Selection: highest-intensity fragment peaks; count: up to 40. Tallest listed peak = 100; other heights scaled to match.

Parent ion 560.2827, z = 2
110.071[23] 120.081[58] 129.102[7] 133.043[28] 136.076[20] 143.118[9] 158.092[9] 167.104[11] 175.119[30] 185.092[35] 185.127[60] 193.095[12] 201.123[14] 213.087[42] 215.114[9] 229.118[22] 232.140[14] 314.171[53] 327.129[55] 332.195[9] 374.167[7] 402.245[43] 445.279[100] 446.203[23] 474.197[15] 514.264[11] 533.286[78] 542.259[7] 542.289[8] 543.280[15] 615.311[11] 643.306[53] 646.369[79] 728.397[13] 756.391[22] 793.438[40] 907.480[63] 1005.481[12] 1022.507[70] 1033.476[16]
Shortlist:
1) PDNFLMGIGR (near certain, 99%)
Precursor mass error: -3.0 ppm
Share of listed intensity explained: 56%
Cleavages seen: 8 of 9
From protein: Casein kinase I isoform alpha (CSNK1A1, P48729)
Protein positions: 139-148
Precursor neutral mass: 1118.551 Da
Fragment annotation: 120.08: imm. F; 158.09: y1-NH3; 175.12: y1; 185.09: a2; 213.09: b2; 215.11: y2-NH3; 232.14: y2; 327.13: b3; 402.25: y4; 446.20: a4; 474.20: b4; 533.29: y5; 646.37: y6; 793.44: y7; 907.48: y8; 1005.48: y9-NH3; 1022.51: y9

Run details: Sample species: Homo sapiens. Conditions of this sample: strain: HEK293; material: cells; extract: total proteome; method: SILAC labelling; fraction: 07. Protease: trypsin. Peptide fragmentation: HCD.